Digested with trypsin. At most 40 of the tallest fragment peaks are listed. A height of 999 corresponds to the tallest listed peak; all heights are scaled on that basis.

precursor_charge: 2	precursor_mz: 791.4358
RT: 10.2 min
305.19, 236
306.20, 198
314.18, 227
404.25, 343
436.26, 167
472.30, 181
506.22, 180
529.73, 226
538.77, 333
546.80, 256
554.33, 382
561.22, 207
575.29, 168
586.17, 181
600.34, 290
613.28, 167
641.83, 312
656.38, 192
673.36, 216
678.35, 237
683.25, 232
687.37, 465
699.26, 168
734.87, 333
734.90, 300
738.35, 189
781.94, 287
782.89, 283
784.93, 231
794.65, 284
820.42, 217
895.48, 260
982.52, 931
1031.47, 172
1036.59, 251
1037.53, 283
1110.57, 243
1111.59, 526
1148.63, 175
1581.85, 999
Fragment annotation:
mz,ion
404.25,y4
895.48,y8
982.52,y9
1110.57,y10
734.90,y14^2
600.34,b6
687.37,b7
1581.85,precursor
ID: LSASLQSNTYIVTGK
Assignment confidence: 0.90
Modifications: none | Elemental formula: C69H116N18O24 | Theoretical neutral mass: 1580.8410 Da | Precursor error: +10.1 ppm | Species: Plasmodium berghei | Order taken from the database: S2-L5, N8-I11, V12-K15